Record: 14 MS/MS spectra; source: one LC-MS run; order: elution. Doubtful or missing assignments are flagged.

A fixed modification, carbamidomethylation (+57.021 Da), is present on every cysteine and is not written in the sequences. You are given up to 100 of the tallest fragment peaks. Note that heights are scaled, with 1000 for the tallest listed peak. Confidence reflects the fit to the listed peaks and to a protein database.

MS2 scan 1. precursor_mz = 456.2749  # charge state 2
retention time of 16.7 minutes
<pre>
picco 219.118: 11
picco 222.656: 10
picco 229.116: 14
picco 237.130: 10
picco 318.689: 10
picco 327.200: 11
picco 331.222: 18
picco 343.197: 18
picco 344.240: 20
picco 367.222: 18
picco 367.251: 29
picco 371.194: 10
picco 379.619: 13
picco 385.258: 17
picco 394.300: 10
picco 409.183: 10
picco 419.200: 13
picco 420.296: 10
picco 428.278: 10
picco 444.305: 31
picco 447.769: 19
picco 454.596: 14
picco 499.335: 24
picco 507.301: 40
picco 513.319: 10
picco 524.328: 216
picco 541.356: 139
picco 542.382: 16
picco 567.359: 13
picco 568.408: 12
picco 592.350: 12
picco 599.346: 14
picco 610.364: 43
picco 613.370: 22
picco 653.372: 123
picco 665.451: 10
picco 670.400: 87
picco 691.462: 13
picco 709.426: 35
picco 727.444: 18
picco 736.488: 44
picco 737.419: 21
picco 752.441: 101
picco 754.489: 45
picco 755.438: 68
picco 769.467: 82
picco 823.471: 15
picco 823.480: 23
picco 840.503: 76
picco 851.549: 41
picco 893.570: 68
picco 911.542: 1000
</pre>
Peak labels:
331.222	y2 +RR
444.305	y3 +L
541.356	y4 +P
670.400	y5 +E
769.467	y6 +V
840.503	y7 +A
371.194	b4
737.419	b7 +PLR
524.328	y4-17
653.372	y5-17
752.441	y6-17
823.480	y7-17
343.197	a4
447.769	parent-17^2
911.542	parent
Potential peptides:
- AAVEPLRR (prob. 99%)

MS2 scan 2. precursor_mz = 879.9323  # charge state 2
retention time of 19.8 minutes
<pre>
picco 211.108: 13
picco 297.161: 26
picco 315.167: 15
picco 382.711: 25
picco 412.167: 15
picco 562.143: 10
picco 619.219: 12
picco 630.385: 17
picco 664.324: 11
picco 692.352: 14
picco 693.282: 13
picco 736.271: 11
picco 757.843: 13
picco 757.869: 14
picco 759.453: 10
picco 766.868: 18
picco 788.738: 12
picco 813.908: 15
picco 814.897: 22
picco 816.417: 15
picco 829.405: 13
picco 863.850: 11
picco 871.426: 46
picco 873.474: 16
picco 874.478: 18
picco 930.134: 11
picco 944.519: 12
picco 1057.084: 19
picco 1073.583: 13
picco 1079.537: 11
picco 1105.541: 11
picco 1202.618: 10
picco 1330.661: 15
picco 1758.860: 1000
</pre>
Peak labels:
630.385	y5
873.474	y7 +DQ
944.519	y8 +A
1330.661	y11 +EEQ
315.167	b3 +NLS
757.869	y13-17^2
813.908	y14-18^2
211.108	b2-17
297.161	b3-18
871.426	parent-17^2
1758.860	parent
Potential peptides:
- NLSNEEQADQVREVK (prob. 90%)

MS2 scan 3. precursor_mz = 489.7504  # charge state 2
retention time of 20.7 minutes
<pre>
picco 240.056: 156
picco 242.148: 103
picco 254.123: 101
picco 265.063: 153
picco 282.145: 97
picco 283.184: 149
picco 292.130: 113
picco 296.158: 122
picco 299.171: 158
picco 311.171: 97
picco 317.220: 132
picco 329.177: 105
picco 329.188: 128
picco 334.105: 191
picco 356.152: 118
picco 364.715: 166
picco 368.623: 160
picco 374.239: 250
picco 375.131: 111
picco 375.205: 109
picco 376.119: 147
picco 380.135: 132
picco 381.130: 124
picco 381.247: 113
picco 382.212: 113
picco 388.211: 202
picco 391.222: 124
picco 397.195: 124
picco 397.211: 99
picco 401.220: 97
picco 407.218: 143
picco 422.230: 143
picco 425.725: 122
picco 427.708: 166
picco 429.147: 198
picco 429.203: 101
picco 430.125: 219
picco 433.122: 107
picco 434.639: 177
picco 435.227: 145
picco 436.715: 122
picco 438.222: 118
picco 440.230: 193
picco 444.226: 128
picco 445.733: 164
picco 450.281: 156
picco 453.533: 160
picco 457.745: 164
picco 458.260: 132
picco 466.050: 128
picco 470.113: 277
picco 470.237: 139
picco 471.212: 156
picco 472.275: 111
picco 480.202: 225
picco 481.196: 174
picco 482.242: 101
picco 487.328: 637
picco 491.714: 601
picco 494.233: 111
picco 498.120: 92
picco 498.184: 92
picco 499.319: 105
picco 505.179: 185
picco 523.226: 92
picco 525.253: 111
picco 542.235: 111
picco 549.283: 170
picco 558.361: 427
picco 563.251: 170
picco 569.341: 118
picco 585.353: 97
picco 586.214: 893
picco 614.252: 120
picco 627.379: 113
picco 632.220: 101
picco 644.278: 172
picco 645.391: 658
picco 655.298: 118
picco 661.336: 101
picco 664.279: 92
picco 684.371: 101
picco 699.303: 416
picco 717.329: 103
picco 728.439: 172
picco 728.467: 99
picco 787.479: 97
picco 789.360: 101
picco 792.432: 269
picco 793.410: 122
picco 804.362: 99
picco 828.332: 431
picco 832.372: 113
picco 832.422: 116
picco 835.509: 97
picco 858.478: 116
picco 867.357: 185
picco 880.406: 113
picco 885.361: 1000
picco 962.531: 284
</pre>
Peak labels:
317.220	y3 +AVK
374.239	y4 +G
487.328	y5 +L
558.361	y6 +A
645.391	y7 +S
792.432	y8 +M[+15.9949]
334.105	b3 +ADM[+15.9949]
832.372	b9
627.379	y7-18
388.211	y8-17^2
644.278	b7-18
Potential peptides:
- ADM[+15.9949]SALGAVK (prob. 99%)

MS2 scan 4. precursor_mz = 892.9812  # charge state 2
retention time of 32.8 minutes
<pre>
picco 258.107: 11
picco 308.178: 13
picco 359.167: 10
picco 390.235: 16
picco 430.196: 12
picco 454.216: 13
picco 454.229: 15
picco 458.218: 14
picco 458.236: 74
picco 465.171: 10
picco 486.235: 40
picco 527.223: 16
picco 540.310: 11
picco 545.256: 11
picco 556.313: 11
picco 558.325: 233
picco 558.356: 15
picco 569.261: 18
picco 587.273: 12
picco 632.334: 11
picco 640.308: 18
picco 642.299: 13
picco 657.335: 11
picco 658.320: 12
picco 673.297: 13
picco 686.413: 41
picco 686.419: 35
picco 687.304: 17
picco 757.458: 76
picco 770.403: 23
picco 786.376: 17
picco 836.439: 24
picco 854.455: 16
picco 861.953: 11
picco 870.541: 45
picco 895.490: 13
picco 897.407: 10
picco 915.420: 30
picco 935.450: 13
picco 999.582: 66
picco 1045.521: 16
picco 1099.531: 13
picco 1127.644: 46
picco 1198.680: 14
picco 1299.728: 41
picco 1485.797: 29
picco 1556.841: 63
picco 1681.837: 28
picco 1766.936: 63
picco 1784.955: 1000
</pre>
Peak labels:
390.235	y4
558.325	y6 +PA
686.419	y7 +K
757.458	y8 +A
870.541	y9 +L
999.582	y10 +E
1127.644	y11 +Q
1198.680	y12 +A
1299.728	y13 +T
1485.797	y14 +W
1556.841	y15 +A
836.439	y16^2 +D
486.235	b4
658.320	b6 +TA
786.376	b7 +Q
915.420	b8 +E
540.310	y6-18
640.308	b6-18
897.407	b8-18
458.236	a4
1784.955	parent
430.196	TAQE internal
Potential peptides:
- IDAWTAQELAKPATAAK (prob. 99%)

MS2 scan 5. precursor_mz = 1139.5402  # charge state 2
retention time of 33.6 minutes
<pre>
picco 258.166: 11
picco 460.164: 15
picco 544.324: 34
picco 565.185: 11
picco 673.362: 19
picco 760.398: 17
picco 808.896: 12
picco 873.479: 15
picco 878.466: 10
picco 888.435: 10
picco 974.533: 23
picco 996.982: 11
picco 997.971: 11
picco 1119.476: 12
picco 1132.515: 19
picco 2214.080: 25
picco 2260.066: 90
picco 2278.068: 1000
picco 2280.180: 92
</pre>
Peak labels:
544.324	y5
673.362	y6 +E
760.398	y7 +S
873.479	y8 +L
974.533	y9 +T
996.982	y20^2
1119.476	b10
808.896	y16-18^2
Potential peptides:
- WVSEAAQM[+15.9949]AEGGATLSEGQLAR (prob. 90%)

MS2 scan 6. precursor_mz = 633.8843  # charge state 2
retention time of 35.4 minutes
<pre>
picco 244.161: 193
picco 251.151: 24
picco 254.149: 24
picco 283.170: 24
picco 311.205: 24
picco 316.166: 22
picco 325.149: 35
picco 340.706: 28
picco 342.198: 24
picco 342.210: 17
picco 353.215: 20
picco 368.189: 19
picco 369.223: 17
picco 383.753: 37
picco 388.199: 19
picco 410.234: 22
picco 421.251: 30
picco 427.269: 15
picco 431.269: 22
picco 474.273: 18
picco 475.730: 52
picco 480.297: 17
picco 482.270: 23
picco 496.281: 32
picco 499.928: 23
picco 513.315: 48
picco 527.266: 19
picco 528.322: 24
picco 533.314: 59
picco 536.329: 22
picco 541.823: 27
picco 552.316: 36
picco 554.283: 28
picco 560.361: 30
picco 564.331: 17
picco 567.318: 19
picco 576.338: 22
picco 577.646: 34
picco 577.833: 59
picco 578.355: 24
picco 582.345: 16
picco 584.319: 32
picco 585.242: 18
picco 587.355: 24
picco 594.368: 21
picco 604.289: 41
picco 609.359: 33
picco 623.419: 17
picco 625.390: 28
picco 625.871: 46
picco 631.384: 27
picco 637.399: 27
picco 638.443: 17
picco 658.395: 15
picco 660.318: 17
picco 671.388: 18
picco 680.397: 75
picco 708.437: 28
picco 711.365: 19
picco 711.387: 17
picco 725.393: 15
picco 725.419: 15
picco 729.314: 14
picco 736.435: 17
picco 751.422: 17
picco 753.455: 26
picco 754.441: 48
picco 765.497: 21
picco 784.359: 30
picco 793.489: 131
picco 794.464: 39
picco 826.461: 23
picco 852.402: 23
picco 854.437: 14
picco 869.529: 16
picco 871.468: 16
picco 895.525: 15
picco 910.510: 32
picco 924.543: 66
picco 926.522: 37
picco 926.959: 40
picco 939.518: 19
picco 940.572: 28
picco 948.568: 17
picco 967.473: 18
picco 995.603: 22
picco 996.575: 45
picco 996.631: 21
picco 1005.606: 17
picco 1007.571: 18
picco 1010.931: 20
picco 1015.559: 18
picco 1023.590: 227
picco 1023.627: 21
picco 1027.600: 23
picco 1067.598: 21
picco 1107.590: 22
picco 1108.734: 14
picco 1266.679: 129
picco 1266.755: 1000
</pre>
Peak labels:
244.161	y2 +PK
474.273	y4 +MV
587.355	y5 +L
658.395	y6 +A
996.575	y10
496.281	b6
609.359	b7 +L
680.397	b8 +A
340.706	b8^2
793.489	b9 +L
924.543	b10 +M
1023.590	b11 +V
754.441	y7-17
254.149	b3-17
1005.606	b11-18
552.316	b12-17^2
765.497	a9
995.603	a11
1266.755	parent
316.166	ALM internal
353.215	PALA internal
Potential peptides:
- KAAGPALALMVPK (prob. 99%)

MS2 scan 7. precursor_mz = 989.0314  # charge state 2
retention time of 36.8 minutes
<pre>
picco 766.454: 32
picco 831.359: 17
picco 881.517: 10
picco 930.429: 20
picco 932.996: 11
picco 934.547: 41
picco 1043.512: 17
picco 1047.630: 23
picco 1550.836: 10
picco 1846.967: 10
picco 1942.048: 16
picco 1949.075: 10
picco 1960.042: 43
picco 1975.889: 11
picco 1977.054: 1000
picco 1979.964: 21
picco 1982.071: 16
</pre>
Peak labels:
766.454	y7
934.547	y9 +PA
1047.630	y10 +L
831.359	b8
930.429	b9 +V
1043.512	b10 +L
1977.054	parent
Potential peptides:
- YSEGGSIHVLPAPIPNAVR (prob. 60%)

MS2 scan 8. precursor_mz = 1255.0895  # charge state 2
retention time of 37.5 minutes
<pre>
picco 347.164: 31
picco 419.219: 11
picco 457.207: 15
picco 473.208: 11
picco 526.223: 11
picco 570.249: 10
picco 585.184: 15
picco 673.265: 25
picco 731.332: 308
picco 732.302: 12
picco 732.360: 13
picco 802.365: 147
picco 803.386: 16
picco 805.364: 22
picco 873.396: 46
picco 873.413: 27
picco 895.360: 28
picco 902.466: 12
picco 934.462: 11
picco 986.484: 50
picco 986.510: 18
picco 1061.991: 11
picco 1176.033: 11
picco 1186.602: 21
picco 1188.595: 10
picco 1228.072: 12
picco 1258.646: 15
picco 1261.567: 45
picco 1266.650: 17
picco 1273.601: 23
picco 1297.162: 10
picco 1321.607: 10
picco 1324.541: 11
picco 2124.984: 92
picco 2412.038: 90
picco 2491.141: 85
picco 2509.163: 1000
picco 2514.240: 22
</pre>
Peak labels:
347.164	y3 +DGR
731.332	y7
802.365	y8 +A
873.413	y9 +A
986.484	y10 +L
1186.602	y12 +TV
895.360	b9
457.207	b6-18
2509.163	parent
Potential peptides:
- AASSASSM[+15.9949]WTANAATVLAAPDTADGR (prob. 90%)

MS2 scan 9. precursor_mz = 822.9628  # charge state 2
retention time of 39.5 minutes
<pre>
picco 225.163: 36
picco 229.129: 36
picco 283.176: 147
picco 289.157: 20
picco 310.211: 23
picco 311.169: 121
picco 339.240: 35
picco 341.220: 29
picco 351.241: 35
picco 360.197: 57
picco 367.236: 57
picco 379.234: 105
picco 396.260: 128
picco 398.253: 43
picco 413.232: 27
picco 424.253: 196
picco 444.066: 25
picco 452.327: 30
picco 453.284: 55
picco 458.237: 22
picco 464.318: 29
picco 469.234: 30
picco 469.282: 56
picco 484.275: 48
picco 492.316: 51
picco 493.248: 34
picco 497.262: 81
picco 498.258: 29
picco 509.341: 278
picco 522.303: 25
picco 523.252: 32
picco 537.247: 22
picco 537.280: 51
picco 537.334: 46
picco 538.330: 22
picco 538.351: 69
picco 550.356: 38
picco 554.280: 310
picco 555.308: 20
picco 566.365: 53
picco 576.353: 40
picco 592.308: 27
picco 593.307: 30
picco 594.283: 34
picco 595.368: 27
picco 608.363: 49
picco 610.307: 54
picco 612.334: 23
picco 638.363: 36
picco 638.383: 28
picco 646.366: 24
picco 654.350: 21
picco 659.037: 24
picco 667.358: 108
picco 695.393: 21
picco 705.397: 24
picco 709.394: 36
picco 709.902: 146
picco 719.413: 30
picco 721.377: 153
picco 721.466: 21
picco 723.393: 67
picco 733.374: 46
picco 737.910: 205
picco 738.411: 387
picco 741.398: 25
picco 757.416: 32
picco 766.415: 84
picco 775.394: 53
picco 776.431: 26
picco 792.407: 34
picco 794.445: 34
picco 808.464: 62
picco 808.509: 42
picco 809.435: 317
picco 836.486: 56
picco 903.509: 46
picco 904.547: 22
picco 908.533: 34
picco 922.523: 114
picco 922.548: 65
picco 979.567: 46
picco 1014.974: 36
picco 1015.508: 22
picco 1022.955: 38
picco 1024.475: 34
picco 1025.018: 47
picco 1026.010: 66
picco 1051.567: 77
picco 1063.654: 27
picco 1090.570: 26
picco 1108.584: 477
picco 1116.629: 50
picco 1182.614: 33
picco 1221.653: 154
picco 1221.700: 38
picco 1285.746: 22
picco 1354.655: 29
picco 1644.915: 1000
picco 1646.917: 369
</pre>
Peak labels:
289.157	y2 +NR
360.197	y3 +A
497.262	y4 +H
554.280	y5 +G
667.358	y6 +I
738.411	y7 +A
809.435	y8 +A
922.523	y9 +L
1051.567	y10 +E
1108.584	y11 +G
1221.653	y12 +L
709.394	y14^2 +PV
737.910	y15^2 +G
766.415	y16^2 +G
424.253	b5
537.334	b6 +L
723.393	b8 +GE
836.486	b9 +L
1285.746	b14
537.247	y5-17
721.377	y7-17
792.407	y8-17
1090.570	y11-18
757.416	y16-18^2
576.353	b7-18
705.397	b8-18
396.260	a5
509.341	a6
1644.915	parent
310.211	PVL internal
311.169	GGPV internal
367.236	GPVL internal
Potential peptides:
- IGGPVLGELAAIGHANR (prob. 99%)

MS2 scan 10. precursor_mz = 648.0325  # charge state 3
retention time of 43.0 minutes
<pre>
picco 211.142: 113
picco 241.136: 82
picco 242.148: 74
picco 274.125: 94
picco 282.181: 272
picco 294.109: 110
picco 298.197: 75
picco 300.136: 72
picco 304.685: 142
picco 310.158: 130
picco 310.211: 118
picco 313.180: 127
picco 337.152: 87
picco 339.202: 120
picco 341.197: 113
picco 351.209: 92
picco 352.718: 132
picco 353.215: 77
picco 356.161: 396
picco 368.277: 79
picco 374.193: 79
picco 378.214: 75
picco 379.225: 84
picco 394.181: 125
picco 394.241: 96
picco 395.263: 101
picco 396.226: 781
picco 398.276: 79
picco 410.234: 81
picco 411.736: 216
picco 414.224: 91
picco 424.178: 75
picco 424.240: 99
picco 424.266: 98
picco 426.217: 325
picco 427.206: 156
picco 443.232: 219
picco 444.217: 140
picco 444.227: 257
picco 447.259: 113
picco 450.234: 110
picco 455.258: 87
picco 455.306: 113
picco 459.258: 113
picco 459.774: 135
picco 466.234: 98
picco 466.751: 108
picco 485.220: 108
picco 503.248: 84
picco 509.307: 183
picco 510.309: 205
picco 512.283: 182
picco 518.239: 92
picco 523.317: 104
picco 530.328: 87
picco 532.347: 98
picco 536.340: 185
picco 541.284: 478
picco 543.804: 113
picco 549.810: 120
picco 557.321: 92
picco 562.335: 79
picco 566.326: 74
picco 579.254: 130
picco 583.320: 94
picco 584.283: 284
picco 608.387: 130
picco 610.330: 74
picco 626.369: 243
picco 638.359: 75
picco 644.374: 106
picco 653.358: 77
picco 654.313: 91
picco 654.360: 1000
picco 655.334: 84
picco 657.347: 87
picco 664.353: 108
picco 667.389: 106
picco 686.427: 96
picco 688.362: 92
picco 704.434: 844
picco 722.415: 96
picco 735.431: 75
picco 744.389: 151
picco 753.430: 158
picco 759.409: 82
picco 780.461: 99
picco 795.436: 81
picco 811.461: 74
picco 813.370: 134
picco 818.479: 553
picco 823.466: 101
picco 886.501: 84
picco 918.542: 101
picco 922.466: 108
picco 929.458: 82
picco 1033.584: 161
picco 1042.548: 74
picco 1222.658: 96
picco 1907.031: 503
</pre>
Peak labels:
536.340	y4
704.434	y6 +PA
352.718	y6^2
818.479	y7 +N
242.148	b2 +QI
444.227	b4 +MA
541.284	b5 +P
654.360	b6 +I
753.430	b7 +V
356.161	b3-17
426.217	b4-18
427.206	b4-17
735.431	b7-18
626.369	a6
282.181	API internal
300.136	MAP internal
310.211	PIV internal
395.263	PALL internal
Potential peptides:
- QIMAPIVSANVNPALLYK (prob. 90%)

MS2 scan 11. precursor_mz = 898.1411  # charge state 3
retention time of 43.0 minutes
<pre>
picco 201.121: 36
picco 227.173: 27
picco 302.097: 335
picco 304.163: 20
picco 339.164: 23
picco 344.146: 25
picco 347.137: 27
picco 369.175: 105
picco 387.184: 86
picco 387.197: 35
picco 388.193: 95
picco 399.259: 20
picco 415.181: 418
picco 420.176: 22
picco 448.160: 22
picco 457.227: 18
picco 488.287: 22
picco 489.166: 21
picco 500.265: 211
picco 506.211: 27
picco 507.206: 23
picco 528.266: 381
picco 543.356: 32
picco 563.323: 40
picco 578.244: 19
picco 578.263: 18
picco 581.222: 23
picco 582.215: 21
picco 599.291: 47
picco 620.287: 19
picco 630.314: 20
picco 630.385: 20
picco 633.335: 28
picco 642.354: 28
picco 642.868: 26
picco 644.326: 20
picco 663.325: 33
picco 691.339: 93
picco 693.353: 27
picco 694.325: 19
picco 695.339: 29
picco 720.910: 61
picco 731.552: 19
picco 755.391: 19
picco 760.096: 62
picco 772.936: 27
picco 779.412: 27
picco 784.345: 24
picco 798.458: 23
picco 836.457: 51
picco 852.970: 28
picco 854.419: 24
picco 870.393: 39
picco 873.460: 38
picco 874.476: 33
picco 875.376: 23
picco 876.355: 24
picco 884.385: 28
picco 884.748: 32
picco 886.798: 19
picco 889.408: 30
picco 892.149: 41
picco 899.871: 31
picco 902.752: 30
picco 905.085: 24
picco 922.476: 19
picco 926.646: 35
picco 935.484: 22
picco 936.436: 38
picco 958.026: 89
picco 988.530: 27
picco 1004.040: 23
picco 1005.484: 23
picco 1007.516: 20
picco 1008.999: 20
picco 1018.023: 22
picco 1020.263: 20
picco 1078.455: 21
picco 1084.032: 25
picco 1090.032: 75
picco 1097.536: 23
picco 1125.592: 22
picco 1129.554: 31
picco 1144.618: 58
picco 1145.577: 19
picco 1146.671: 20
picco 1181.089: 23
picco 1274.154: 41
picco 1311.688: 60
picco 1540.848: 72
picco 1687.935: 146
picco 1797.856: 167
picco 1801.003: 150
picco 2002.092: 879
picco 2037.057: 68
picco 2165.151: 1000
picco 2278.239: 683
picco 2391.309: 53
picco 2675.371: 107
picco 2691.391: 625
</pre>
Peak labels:
543.356	y5
1146.671	y10
642.354	y11^2 +H
1540.848	y14 +TGV
1687.935	y15 +F
1801.003	y16 +L
958.026	y17^2 +N
2002.092	y18 +S
2165.151	y19 +Y
2278.239	y20 +L
2391.309	y21 +I
302.097	b3 +ADD
415.181	b4 +I
528.266	b5 +L
691.339	b6 +Y
1005.484	b9 +SNL
875.376	b8-17
387.184	a4
892.149	parent-18^3
227.173	IL internal
344.146	DDI internal
457.227	DDIL internal
Potential peptides:
- ADDILYSNLFTGVHGNYLRPSVIK (prob. 90%)

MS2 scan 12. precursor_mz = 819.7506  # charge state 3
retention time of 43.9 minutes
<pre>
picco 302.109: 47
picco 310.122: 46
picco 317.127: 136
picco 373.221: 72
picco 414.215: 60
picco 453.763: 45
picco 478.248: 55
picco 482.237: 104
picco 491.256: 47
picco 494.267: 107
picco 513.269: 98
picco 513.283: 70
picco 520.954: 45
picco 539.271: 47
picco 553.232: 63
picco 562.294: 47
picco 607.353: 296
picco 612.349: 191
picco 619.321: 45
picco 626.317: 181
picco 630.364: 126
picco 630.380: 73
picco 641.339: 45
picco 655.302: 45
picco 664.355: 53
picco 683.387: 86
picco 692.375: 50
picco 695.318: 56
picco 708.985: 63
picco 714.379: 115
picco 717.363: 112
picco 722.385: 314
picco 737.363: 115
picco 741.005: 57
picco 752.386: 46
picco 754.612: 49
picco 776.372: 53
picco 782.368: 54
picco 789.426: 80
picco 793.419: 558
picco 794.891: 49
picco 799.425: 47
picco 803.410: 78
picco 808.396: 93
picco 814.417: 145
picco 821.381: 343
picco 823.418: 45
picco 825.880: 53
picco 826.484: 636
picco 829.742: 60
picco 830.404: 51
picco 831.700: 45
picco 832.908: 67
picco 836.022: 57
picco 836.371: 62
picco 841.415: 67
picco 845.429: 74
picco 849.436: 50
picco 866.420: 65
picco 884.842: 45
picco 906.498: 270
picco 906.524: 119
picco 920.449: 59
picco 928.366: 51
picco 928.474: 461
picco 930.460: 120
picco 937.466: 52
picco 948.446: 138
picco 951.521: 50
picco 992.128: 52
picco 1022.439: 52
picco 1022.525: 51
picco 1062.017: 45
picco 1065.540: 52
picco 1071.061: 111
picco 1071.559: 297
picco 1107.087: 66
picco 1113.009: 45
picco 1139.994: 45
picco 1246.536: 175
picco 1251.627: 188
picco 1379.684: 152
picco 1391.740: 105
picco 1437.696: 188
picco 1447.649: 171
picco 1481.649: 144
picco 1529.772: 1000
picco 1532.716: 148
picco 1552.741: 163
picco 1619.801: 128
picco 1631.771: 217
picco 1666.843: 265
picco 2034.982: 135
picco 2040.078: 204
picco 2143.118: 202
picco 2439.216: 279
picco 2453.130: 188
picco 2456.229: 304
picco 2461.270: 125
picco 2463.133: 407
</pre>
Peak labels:
494.267	y4
607.353	y5 +L
722.385	y6 +D
793.419	y7 +A
906.498	y8 +L
453.763	y8^2
1529.772	y13
1022.525	y18^2
1071.061	y19^2 +P
714.379	y19^3
317.127	b3 +MNA
928.474	b9
513.269	b10^2 +P
1251.627	b12 +PE
626.317	b12^2
1437.696	b13 +W
776.372	b14^2 +N
832.908	b15^2 +L
373.221	PFK internal
414.215	WNL internal
612.349	PFKPAA internal
737.363	PPEWNL internal
Potential peptides:
- MNAPFKPAAPPEWNLADLYVGR (prob. 99%)

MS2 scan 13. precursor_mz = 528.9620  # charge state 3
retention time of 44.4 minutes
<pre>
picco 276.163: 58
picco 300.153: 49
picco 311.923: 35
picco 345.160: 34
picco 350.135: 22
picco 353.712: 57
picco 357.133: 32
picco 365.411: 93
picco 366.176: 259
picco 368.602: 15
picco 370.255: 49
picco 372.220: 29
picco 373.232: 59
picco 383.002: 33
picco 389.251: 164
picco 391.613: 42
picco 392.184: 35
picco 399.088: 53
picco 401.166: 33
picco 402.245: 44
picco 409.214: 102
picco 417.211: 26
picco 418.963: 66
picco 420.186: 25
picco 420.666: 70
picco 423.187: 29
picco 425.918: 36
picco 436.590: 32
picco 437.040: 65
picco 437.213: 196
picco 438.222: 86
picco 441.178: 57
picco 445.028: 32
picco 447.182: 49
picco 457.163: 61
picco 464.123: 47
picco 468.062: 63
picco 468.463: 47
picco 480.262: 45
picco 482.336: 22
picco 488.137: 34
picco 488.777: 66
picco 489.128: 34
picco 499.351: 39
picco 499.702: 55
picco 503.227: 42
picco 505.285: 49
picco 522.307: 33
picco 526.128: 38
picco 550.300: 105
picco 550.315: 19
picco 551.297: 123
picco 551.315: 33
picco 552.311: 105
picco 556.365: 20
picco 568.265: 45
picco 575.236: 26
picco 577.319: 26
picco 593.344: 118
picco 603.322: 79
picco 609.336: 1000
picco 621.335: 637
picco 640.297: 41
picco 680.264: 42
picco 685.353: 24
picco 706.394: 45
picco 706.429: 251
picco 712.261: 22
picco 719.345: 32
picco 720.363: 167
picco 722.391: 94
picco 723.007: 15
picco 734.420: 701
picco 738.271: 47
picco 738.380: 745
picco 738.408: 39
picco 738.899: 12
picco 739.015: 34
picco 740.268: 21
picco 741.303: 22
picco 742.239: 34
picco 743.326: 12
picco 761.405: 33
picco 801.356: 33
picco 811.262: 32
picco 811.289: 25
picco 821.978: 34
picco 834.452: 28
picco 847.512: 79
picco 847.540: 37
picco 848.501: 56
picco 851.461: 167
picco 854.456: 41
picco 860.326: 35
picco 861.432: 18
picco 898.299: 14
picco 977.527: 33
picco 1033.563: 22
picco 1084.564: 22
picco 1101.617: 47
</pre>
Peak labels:
276.163	y2 +TR
389.251	y3 +L
552.311	y4 +Y
609.336	y5 +G
738.380	y6 +E
851.461	y7 +L
366.176	b3 +LDH
437.213	b4 +A
550.300	b5 +L
621.335	b6 +A
734.420	b7 +L
847.512	b8 +L
488.777	b9^2 +E
1033.563	b10 +G
372.220	y3-17
720.363	y6-18
603.322	b6-18
522.307	a5
593.344	a6
706.429	a7
300.153	LEG internal
350.135	EGY internal
Potential peptides:
- LDHALALLEGYLTR (prob. 99%)

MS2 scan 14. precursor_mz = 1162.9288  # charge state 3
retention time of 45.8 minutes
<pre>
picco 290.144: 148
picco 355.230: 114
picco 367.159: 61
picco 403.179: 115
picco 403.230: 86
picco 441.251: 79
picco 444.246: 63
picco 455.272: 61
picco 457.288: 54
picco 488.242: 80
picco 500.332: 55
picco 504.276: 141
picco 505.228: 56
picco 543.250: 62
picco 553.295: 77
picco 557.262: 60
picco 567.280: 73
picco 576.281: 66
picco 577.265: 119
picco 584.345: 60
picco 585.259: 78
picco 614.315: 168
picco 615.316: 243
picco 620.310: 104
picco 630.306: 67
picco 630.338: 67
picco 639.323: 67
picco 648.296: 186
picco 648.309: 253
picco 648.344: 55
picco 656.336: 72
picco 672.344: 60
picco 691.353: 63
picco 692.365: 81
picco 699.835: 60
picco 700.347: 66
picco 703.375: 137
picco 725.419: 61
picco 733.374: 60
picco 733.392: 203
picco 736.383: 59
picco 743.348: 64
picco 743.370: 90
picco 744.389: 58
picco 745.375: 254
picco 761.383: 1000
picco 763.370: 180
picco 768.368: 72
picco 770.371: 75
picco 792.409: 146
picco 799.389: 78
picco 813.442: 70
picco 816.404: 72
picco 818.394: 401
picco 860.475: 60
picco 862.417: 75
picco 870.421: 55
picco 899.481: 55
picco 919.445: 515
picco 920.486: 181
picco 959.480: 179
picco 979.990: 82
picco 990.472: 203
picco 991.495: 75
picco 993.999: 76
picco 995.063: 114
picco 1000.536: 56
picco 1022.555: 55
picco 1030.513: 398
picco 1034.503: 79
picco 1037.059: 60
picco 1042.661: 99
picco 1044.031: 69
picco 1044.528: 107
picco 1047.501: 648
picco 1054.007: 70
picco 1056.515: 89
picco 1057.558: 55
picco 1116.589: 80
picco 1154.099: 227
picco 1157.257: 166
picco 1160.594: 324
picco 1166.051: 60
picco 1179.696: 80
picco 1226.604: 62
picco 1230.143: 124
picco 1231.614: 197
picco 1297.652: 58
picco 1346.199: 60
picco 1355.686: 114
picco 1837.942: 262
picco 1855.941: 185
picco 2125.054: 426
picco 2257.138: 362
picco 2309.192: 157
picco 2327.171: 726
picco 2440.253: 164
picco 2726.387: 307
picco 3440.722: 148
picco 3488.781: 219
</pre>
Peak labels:
290.144	y2 +DR
403.230	y3 +L
504.276	y4 +T
703.375	y6 +QA
818.394	y7 +D
919.445	y8 +T
990.472	y9 +A
1047.501	y10 +G
1160.594	y11 +I
1231.614	y12 +A
816.404	y16^2
2726.387	y28
577.265	b6
648.296	b7 +A
761.383	b8 +L
959.480	b10 +PT
1030.513	b11 +A
1855.941	b20
2327.171	b25
2440.253	b26 +I
692.365	y14-18^2
979.990	y20-17^2
743.370	b8-18
1837.942	b20-18
2125.054	b23-18
2309.192	b25-18
1157.257	parent-17^3
403.179	SSVE internal
553.295	PAEALA internal
Potential peptides:
- FGGDLSALPTAPAEALASSVETGLAIGATDQATLDR (prob. 90%)

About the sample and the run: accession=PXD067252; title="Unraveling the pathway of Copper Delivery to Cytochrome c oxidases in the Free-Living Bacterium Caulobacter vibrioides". In terms of species, the sample is from Caulobacter vibrioides NA1000. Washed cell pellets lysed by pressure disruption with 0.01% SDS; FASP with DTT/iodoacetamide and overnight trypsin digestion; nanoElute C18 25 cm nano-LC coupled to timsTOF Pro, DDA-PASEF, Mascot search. Sample conditions: strain: NA1000; material: whole cells. Protease used: trypsin. The mass spectrometer used for acquisition was timsTOF Pro.